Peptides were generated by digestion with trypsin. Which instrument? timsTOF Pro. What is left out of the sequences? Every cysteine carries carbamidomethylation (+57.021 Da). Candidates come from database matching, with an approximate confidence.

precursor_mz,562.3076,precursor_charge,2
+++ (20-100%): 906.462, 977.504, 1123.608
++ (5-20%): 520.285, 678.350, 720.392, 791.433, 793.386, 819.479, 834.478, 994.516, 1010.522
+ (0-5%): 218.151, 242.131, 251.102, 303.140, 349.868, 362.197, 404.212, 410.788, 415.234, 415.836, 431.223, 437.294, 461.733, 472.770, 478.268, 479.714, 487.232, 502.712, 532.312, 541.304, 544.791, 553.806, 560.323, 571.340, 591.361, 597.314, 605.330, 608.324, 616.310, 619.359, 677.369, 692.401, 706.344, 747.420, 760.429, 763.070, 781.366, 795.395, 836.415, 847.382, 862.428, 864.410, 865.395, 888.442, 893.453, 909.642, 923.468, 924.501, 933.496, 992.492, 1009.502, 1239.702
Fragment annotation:
218.15 y2 +AK
404.21 y4 +AD
760.43 y7 +RVT
1010.52 y9 +SY
520.29 b4
619.36 b5 +V
720.39 b6 +T
791.43 b7 +A
906.46 b8 +D
977.50 b9 +A
888.44 b8-H2O
591.36 a5
692.40 a6
1123.61 precursor
Assignment: ISYRVTADAK (0.99)
Mods: none
Elemental formula: C49H82N14O16
Calculated mass: 1122.6033 Da
Error: -2.4 ppm
Matched intensity: 61%
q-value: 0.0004
Precursor neutral mass: 1122.601 Da
Residues the ladder does not order: S2-Y3